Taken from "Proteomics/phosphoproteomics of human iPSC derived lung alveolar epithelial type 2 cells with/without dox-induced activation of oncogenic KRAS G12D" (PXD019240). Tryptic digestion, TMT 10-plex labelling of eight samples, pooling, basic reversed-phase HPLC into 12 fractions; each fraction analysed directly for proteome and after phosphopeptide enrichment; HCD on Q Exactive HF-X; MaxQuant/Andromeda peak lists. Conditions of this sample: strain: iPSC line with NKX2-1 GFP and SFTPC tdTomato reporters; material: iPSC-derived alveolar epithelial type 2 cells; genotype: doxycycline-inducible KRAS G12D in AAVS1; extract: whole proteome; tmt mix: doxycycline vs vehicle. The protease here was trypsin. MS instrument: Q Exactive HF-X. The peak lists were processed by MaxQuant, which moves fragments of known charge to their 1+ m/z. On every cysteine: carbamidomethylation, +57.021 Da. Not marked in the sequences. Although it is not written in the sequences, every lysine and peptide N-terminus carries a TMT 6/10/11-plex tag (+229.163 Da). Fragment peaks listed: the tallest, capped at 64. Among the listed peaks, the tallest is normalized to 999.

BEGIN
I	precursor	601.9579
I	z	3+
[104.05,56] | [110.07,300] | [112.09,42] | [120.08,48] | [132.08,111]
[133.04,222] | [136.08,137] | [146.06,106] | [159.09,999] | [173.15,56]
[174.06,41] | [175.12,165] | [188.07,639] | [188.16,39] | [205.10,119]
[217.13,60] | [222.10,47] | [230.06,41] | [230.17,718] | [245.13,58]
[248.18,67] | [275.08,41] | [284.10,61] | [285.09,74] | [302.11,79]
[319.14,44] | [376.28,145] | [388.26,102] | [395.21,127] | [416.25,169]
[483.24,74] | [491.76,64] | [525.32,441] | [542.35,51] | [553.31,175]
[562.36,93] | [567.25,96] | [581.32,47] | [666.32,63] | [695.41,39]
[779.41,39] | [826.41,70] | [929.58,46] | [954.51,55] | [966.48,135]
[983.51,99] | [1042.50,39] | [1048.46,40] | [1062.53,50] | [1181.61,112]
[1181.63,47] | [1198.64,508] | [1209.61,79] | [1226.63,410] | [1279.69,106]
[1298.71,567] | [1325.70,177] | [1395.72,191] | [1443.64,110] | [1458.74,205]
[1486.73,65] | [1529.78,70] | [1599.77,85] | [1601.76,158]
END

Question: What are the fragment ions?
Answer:
205.10 → y1
319.14 → y2
416.25 → b1
553.31 → b2
826.41 → b5
491.76 → b6^2
1226.63 → b8
1325.70 → b9
1599.77 → b11
302.11 → y2-NH3
483.24 → b6-NH3^2
1062.53 → b7-NH3
1209.61 → b8-NH3
388.26 → a1
525.32 → a2
1198.64 → a8
110.07 → imm. H
112.09 → imm. R-NH3
120.08 → imm. F
133.04 → imm. C(cam)
159.09 → imm. W
230.17 → cleaved tag

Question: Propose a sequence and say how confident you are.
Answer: WHSGERPFVCNW
Probability: 0.99

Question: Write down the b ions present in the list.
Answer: b1, b2, b5, b6, b8, b9 and b11.